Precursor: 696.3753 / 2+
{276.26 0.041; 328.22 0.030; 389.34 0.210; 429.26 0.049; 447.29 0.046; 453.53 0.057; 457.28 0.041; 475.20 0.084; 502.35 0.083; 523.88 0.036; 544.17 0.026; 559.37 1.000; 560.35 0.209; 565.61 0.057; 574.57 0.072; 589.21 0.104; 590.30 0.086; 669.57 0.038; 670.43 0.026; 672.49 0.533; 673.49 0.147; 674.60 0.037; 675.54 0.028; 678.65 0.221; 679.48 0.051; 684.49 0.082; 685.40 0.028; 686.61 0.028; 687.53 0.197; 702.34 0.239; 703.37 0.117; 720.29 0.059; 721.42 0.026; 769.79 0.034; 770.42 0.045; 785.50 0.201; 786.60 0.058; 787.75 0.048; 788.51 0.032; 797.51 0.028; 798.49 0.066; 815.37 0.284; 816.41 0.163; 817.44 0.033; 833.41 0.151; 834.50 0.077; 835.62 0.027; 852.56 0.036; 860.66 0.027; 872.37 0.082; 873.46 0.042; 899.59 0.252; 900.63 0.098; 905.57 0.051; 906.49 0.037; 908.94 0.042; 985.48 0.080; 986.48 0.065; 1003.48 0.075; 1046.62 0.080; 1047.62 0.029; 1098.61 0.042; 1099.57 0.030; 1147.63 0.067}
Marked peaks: y5 (559.37) | y6 (672.49) | b7-H2O (815.37) | y8 (899.59) | b6-H2O (702.34) | y3 (389.34) | y5 13C (560.35) | y7 (785.50) | p-H2O++ (687.53) | b7 (833.41) | y6 13C (673.49) | b6-H2O 13C (703.37) | b5-H2O (589.21) | y8 13C (900.63) | b4-H2O (475.20) | y4 (502.35) | b8-H2O (872.37) | b9-H2O (985.48) | y9 (1046.62) | b7 13C (834.50) | b9 (1003.48) | y10 (1147.63) | b6 (720.29) | y7 13C (786.60) | b10-H2O (1098.61) | y2 (276.26) | y9++ (523.88) | b3-H2O (328.22) | y9 13C (1047.62) | b6 13C (721.42)
ID: EDTFNLIGLLEK (almost certain, 99%)
Modified residues: none | Molecular formula: C63H102N14O21 | Precursor error: +1.2 ppm | Order taken from the database: E1-D2, E11-K12

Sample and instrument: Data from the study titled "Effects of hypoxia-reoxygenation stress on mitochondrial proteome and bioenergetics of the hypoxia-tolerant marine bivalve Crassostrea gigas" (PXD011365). Organism of origin: Magallana gigas. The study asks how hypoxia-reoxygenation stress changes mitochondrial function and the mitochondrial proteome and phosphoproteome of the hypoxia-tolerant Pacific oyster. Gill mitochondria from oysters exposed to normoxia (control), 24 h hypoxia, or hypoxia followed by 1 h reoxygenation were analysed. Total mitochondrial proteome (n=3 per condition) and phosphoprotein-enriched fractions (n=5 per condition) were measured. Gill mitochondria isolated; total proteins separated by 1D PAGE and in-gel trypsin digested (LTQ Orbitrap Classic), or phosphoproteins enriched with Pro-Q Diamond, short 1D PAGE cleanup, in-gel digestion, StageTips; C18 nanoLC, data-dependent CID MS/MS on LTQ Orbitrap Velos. Conditions of this sample: material: gill mitochondria; extract: phosphoprotein-enriched mitochondrial proteins. Protease for the digest: trypsin. The fragment scans are low resolution (about ±0.5 m/z).